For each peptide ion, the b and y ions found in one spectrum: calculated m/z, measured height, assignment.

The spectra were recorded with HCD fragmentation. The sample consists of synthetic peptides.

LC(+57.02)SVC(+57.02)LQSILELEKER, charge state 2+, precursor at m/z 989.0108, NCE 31
[175.12,235] y1
[274.12,647] b2
[304.16,88] y2
[361.15,441] b3
[432.26,235] y3
[460.22,206] b4
[561.30,294] y4
[620.25,88] b5
[674.38,500] y5
[759.40,118] y12²⁺
[803.43,471] y6
[808.94,88] y13²⁺
[852.45,235] y14²⁺
[861.40,88] b7
[916.51,735] y7
[932.47,265] y15²⁺
[1029.59,353] y8
[1116.63,1000] y9
[1244.68,912] y10
[1357.77,441] y11
[1517.80,529] y12

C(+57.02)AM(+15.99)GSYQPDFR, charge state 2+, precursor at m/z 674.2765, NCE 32
[175.12,130] y1
[232.08,320] b2
[322.19,1000] y2
[379.11,170] b3
[436.13,30] b4
[437.21,40] y3
[523.16,40] b5
[534.27,700] y4
[662.33,180] y5
[686.23,30] b6
[825.39,340] y6
[912.42,190] y7
[969.44,730] y8
[1116.48,230] y9
[1187.52,20] y10

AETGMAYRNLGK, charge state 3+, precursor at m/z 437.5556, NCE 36
[147.11,330] y1
[201.09,550] b2
[204.13,450] y2
[317.22,40] y3
[375.72,40] y6²⁺
[411.24,210] y7²⁺
[431.26,90] y4
[476.76,190] y8²⁺
[505.27,330] y9²⁺
[555.79,120] y10²⁺
[587.36,210] y5
[750.43,660] y6
[821.46,1000] y7
[952.50,260] y8
[1009.52,380] y9

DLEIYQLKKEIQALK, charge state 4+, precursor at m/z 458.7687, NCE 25
[147.11,42] y1
[229.12,333] b2
[358.16,62] b3
[415.26,21] y7²⁺
[454.61,250] y11³⁺
[459.29,396] y4
[492.30,625] y12³⁺
[535.32,1000] y13³⁺
[573.01,21] y14³⁺
[599.88,83] y10²⁺
[681.41,292] y11²⁺

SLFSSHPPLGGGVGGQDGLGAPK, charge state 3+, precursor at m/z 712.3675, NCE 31
[147.11,80] y1
[201.12,430] b2
[244.17,700] y2
[315.20,110] y3
[348.19,60] b3
[372.22,250] y4
[393.21,30] y8²⁺
[435.22,10] b4
[450.23,20] y10²⁺
[485.31,50] y5
[499.77,30] y11²⁺
[540.78,20] b11²⁺
[542.33,290] y6
[569.29,30] b12²⁺
[657.36,290] y7
[659.31,140] b6
[690.37,30] y16²⁺
[738.89,440] y17²⁺
[756.37,50] b7
[785.42,70] y8
[807.42,40] y18²⁺
[842.44,230] y9
[850.94,20] y19²⁺
[882.44,50] b19²⁺
[894.46,100] y20²⁺
[899.46,1000] y10
[946.47,20] b21²⁺
[966.50,90] b9
[967.99,350] y21²⁺
[998.53,40] y11
[1023.53,50] b10
[1024.53,30] y22²⁺
[1055.55,30] y12
[1080.55,40] b11
[1112.57,30] y13
[1137.57,530] b12
[1169.59,80] y14
[1236.64,100] b13
[1282.68,20] y15
[1293.66,20] b14
[1379.73,50] y16
[1476.78,120] y17
[1478.74,40] b16